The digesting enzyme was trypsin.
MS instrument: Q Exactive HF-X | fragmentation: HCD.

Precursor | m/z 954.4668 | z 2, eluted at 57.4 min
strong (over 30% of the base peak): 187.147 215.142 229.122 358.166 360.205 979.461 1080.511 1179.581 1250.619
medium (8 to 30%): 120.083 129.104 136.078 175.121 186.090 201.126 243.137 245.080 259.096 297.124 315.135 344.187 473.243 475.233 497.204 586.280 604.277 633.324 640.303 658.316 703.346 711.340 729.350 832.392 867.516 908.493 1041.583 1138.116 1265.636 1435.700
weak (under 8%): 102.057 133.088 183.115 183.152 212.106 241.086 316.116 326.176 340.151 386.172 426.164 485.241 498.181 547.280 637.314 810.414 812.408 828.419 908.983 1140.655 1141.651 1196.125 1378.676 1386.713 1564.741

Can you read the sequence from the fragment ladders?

The 2+ precursor ion, m/z 954.4668, has neutral mass 1906.919 Da.

y-ion series, C-terminus onward, starting at 19.018 (water plus a proton):
y1 175.121: +156.103 = R
y3 360.205: +185.084 = a mass that would fit A + N, or G + Q
y4 475.233: +115.028 = D
y5 604.277: +129.044 = E
y6 703.346: +99.069 = V
y7 832.392: +129.046 = E
y8 979.461: +147.069 = F
y9 1080.511: +101.050 = T
y10 1179.581: +99.070 = V
y11 1250.619: +71.038 = A
y12 1378.676: +128.057 = Q
y13 1435.700: +57.024 = G
y14 1564.741: +129.041 = E
Delta mass, final y ion to intact peptide (MH+): 343.19 = a gap, left open

b ladder from the N-terminus, baseline proton = 1.007:
b2 215.142: +214.135 = a mass that would fit L/I + T
b3 344.187: +129.045 = E
b ion 658.316: +314.129 = a mass that would fit Q + W
b ion 729.350: +71.034 = A
b ion 828.419: +99.069 = V

These steps get as far as [gap 214.135]EEGQAVTFEVED[gap 185.084]R, leaving the gaps open.

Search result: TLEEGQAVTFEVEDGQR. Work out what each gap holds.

- TL: calculated 214.132, observed 214.135
- GQ: calculated 185.080, observed 185.084
The whole peptide comes to 1906.891 Da, against 1906.919 measured.

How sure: very strong, 99%
Ions assigned: 102.057: E immonium, 120.083: F immonium, 175.121: y1, 183.115: internal VT-H2O, 186.090: internal GQ, 187.147: a2, 201.126: internal VT, 215.142: b2, 229.122: internal EV, 241.086: internal EE-H2O, 243.137: internal LE, 245.080: internal ED, 259.096: internal EE, 297.124: internal EGQ-H2O, 315.135: internal EGQ, 316.116: internal EEG, 326.176: b3-H2O, 344.187: b3, 358.166: internal EVE, 360.205: y3, 386.172: internal EGQA, 475.233: y4, 604.277: y5, 640.303: b6-H2O, 658.316: b6, 703.346: y6, 711.340: b7-H2O, 729.350: b7, 810.414: b8-H2O, 828.419: b8, 832.392: y7, 979.461: y8, 1080.511: y9, 1179.581: y10, 1250.619: y11, 1378.676: y12, 1435.700: y13, 1564.741: y14